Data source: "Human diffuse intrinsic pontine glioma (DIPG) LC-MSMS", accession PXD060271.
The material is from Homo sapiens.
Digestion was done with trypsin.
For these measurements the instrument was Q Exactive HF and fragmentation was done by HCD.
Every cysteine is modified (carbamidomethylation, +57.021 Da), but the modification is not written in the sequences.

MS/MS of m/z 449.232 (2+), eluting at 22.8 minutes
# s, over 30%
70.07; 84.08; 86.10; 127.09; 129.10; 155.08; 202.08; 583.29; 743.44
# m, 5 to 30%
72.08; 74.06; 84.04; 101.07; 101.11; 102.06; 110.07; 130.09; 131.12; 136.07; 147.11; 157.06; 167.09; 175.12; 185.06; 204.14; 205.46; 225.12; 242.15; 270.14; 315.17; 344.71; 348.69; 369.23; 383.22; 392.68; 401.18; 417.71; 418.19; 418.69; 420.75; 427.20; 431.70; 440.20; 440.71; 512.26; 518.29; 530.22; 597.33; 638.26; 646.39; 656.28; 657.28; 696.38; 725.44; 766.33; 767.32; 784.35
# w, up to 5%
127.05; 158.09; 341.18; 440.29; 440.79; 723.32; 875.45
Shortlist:
1) SNLAEHAR, probability 0.98
Elemental formula: C36H60N14O13 | Calculated monoisotopic mass: 896.4464 Da | Explained intensity: 30% | Backbone bonds with an ion: 5 of 7 | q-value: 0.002 | Species: Homo sapiens | Measured neutral mass: 896.449 Da | Order taken from the database: S1-N2, H6-A7
Marked peaks:
imm L/I: 86.10
b2: 202.08
y5: 583.29
y1: 175.12
y4: 512.26
y3: 383.22
y6: 696.38
imm H: 110.07
imm E-H2O: 84.04
y6++: 348.69
imm E: 102.06
b2-NH3: 185.06
b3: 315.17
y1-NH3: 158.09